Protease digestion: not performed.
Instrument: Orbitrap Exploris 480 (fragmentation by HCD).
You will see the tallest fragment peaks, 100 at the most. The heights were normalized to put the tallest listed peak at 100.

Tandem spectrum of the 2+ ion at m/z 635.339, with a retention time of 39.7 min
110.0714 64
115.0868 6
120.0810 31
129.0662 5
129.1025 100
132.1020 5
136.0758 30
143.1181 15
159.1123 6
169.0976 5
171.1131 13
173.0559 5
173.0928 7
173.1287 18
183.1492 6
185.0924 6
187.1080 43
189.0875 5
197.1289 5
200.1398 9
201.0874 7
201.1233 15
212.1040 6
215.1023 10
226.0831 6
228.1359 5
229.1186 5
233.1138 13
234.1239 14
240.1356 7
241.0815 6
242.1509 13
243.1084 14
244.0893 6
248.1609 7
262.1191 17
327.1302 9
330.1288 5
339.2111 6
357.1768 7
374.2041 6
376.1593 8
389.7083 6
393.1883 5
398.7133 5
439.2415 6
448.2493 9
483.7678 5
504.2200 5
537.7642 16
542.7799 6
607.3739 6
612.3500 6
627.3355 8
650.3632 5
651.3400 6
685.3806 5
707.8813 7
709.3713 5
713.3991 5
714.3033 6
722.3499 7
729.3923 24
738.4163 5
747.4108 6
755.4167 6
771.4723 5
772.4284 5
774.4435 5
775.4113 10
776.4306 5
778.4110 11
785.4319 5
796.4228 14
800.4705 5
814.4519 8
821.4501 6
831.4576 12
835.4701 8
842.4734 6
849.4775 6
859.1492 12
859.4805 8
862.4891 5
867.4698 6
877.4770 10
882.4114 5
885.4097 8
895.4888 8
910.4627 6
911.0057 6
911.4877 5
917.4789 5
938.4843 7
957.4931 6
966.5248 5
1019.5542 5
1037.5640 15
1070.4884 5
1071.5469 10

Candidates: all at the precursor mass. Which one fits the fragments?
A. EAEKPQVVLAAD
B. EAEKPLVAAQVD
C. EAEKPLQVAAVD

Option C. For the b and y ions, the match counts are 2 for A, 4 for B and 10 for C.

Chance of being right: 0.99
Explained peaks: 173.0928 (a2), 201.0874 (b2), 215.1023 (y2-18), 233.1138 (y2), 330.1288 (b3), 357.1768 (y4-18), 389.7083 (b7-18^2), 398.7133 (b7^2), 439.2415 (b8-18^2), 448.2493 (b8^2), 483.7678 (b9^2), 651.3400 (b6-17), 778.4110 (b7-18), 796.4228 (b7), 877.4770 (b8-18), 895.4888 (b8), 966.5248 (b9), 1019.5542 (b10-18), 1037.5640 (b10)